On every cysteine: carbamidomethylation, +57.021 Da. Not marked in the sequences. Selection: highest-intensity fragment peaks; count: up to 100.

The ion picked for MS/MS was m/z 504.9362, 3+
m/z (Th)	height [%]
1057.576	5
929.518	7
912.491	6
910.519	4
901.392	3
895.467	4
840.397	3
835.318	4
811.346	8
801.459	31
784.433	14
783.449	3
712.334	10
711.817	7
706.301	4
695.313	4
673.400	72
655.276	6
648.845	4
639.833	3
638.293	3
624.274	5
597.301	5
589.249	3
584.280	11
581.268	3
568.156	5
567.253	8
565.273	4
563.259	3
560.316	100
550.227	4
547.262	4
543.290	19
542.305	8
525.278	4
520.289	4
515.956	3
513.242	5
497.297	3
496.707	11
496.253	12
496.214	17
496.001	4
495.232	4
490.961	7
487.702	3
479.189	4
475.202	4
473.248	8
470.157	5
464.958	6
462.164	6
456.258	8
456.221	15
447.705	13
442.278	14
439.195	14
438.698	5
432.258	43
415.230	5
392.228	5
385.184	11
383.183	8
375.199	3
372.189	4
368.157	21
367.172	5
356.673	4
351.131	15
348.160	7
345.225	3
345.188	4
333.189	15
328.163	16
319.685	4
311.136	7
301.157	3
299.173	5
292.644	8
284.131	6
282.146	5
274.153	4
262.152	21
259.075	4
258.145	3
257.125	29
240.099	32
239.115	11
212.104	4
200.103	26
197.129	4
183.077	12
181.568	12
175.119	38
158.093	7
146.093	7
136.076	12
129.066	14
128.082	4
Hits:
1. AQQQQQQLQK(ac)SR	high
Modifications: acetylation on K10 | Share of listed intensity explained: 56% | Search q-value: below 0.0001 | Protein match: General negative regulator of transcription subunit 1 (CDC39, P25655) | Protein positions: 1320-1331 | Taxon: Saccharomyces cerevisiae
Peak assignments:
175.119 → y1
262.152 → y2
432.258 → y3
560.316 → y4
673.400 → y5
801.459 → y6
929.518 → y7
1057.576 → y8
200.103 → b2
328.163 → b3
456.221 → b4
584.280 → b5
712.334 → b6
840.397 → b7
158.093 → y1-NH3
415.230 → y3-NH3
542.305 → y4-H2O
543.290 → y4-NH3
783.449 → y6-H2O
784.433 → y6-NH3
392.228 → y6-H2O++
912.491 → y7-NH3
456.258 → y7-H2O++
520.289 → y8-H2O++
183.077 → b2-NH3
311.136 → b3-NH3
439.195 → b4-NH3
567.253 → b5-NH3
695.313 → b6-NH3
257.125 → QQ internal
258.145 → K(ac)S internal
299.173 → QK(ac) internal
385.184 → QQQ internal
513.242 → QQQQ internal

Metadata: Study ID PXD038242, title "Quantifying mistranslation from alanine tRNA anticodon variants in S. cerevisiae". Sample organism: Saccharomyces cerevisiae. Proteolysis was carried out with trypsin. Peptides were fragmented with HCD and the spectra were recorded on Orbitrap Eclipse.